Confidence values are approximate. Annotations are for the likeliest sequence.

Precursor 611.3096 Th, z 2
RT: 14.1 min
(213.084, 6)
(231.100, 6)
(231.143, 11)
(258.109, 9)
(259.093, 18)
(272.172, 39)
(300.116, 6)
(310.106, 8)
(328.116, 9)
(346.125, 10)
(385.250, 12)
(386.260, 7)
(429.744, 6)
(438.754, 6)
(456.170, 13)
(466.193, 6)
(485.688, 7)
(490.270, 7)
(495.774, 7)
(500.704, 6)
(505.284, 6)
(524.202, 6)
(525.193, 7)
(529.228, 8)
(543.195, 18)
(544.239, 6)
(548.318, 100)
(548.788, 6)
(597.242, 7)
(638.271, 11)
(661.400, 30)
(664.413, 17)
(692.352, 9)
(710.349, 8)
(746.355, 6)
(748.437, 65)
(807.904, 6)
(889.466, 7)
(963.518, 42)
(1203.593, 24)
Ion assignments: 272.172 -> y2, 385.250 -> y3, 548.318 -> y4, 661.400 -> y5, 748.437 -> y6, 438.754 -> y7++, 963.518 -> y8, 259.093 -> b2, 346.125 -> b3, 429.744 -> y7-H2O++, 328.116 -> b3-H2O, 456.170 -> b4-H2O, 543.195 -> b5-H2O, 231.100 -> a2
Top candidate: EESQSIYIPR (prob. 99%)
Monoisotopic mass: 1220.6037 Da
Explained intensity: 64%
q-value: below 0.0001
Species: Saccharomyces cerevisiae
Precursor neutral mass: 1220.605 Da
Residues whose order the peaks leave open: P9-R10

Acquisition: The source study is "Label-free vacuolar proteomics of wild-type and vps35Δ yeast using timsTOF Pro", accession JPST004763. The sample was sourced from Saccharomyces cerevisiae. Recorded for this sample: strain: BY4741; material: isolated vacuoles; genotype: wild type; time: stationary phase. The enzyme used for digestion was trypsin. The instrument in this experiment was timsTOF Pro.